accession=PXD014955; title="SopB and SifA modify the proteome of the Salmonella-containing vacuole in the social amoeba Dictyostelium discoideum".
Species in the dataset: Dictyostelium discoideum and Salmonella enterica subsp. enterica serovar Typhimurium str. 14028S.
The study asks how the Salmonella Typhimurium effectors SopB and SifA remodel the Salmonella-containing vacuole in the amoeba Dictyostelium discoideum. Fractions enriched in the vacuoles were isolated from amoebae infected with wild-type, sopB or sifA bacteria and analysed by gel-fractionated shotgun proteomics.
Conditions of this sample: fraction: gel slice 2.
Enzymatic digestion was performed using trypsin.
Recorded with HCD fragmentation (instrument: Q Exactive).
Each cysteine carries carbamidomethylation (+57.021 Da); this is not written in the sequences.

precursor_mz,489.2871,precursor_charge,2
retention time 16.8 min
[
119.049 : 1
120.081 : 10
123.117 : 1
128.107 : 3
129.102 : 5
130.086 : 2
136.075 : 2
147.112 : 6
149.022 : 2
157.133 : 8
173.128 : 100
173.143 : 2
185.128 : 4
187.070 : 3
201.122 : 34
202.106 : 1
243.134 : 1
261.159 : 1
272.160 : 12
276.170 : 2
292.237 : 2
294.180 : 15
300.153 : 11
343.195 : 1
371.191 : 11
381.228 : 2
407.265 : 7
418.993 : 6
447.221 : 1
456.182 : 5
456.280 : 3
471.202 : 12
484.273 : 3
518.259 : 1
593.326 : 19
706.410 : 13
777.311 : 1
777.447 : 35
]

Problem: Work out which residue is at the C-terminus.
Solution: Lysine, written K.

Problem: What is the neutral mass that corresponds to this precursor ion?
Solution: 976.560 Da, found by subtracting 1.00728 from the m/z and multiplying the difference by 2.

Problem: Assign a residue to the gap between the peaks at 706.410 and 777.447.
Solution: It works out to 71.037, which fits alanine (A) (residue mass 71.037).

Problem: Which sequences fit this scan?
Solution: SLALGEIFK, probability 0.99

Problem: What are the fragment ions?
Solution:
120.081	F immonium
129.102	y1-H2O
130.086	y1-NH3
147.112	y1
157.133	LA-CO internal
173.128	a2
185.128	LA internal
187.070	GE internal
201.122	b2
243.134	EI internal
261.159	IF internal
272.160	b3
276.170	y2-H2O
294.180	y2
300.153	LGE internal
371.191	ALGE internal
407.265	y3
447.221	GEIF internal
593.326	y5
706.410	y6
777.447	y7

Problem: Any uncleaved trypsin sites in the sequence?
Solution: Count: 0.

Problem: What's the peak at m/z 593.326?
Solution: For m/z 593.326, the assignment is y5: the last 5 residues (GEIFK), charge 1+.

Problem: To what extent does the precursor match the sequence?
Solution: Error +0.3 ppm vs. calculated m/z 489.2869.